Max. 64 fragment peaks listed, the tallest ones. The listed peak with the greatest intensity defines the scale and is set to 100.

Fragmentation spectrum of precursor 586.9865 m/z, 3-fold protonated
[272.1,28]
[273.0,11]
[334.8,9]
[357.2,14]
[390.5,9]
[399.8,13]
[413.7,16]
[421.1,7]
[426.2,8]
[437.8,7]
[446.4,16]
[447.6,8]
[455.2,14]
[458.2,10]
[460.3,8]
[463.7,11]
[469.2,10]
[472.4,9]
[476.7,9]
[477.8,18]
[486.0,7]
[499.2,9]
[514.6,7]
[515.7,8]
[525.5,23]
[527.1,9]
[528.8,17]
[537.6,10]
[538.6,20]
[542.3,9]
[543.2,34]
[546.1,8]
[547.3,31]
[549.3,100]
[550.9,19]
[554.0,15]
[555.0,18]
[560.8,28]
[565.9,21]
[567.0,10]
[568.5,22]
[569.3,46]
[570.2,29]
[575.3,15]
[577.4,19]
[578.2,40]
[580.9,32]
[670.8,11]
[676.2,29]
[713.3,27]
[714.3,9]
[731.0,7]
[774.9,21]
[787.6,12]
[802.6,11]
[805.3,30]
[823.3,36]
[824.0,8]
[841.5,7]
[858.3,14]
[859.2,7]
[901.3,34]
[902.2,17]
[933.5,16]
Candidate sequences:
1) IPK(+229.16)EEQEETSAIR [0.99]
Modified residues: a TMT 6/10/11-plex tag on K3
Precursor mass error: +0.8 ppm
Explained intensity: 33%
Backbone bonds with an ion: 8 of 12
Source protein: Protein transport protein Sec24D (SEC24D, O94855)
Protein's organism: Homo sapiens
Peak annotations:
m/z 446.4: y4
m/z 547.3: y5
m/z 676.2: y6
m/z 805.3: y7
m/z 933.5: y8
m/z 774.9: y11²⁺
m/z 823.3: y12²⁺
m/z 549.3: y12³⁺
m/z 568.5: b3
m/z 413.7: b5²⁺
m/z 477.8: b6²⁺
m/z 542.3: b7²⁺
m/z 580.9: precursor-H2O³⁺

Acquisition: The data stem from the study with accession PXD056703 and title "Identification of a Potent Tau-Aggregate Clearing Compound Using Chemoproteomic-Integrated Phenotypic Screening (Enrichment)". The analysed material came from Homo sapiens. Proteolysis was carried out with trypsin. The instrument in this experiment was Orbitrap Fusion Lumos; ions were fragmented by CID. Low-resolution MS/MS; allow 0.5 m/z on fragment masses.